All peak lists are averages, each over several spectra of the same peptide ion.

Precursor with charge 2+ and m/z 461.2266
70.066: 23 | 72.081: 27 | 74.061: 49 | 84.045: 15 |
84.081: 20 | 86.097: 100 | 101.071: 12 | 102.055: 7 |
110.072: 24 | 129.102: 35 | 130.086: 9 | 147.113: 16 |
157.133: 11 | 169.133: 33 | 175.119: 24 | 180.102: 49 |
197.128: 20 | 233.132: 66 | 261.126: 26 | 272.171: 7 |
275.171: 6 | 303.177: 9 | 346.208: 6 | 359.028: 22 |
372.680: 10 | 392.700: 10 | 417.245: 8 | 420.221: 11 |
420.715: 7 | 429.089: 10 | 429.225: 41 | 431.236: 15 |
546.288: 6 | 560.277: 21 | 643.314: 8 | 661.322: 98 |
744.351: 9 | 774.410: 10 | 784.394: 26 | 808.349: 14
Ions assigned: 175.119: y1; 303.177: y2; 431.236: y3; 560.277: y4; 661.322: y5; 774.410: y6; 261.126: b2; 643.314: y5-H2O; 197.128: b2-CH4SO; 233.132: a2; 429.225: precursor-CH4SO++; 74.061: imm. T; 84.045: imm. E-H2O; 86.097: imm. L/I; 101.071: imm. Q; 102.055: imm. E
Putative peptide: M[Oxidation]LTEQQR
Confidence in the match: 99%
Next best: none
Modified residues: oxidation on M1; Molecular formula: C36H64N12O14S; From protein: Histidine biosynthesis bifunctional protein HisIE (hisI, P06989); Organism: Escherichia coli; Stretches of unproven order: none

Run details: The sample was taken from Escherichia coli. Ions fragmented via HCD.